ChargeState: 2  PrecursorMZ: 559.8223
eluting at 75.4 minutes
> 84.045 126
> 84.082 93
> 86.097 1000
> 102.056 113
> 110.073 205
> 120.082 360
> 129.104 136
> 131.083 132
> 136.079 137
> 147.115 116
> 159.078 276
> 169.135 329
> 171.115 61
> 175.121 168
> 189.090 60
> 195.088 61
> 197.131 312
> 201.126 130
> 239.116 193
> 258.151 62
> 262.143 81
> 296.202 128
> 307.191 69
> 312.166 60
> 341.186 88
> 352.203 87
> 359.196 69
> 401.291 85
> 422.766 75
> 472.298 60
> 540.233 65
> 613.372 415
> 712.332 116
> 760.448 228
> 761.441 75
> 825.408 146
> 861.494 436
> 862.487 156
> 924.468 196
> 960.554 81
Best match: SAVTFPDIIR - 0.99
Modifications: none | Molecular formula: C51H83N13O15 | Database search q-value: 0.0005 | From protein: Signal transducer and activator of transcription 1-alpha/beta (STAT1, P42224) | Residues: 640-649 | Precursor neutral mass: 1117.630 Da
Fragment matches:
86.097: imm. L/I
120.082: imm. F
131.083: a2
159.078: b2
171.115: AV internal
175.121: y1
201.126: VT internal
258.151: b3
307.191: y5++
341.186: b4-H2O
359.196: b4
401.291: y3
613.372: y5
760.448: y6
861.494: y7
960.554: y8

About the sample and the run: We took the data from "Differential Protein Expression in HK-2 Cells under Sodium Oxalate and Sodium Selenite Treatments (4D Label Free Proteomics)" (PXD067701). Sample source (organism): Homo sapiens. Sample details: strain: HK-2; material: cells; treatment: sodium oxalate. Proteolysis was carried out with trypsin. Which instrument and fragmentation? Q Exactive and HCD.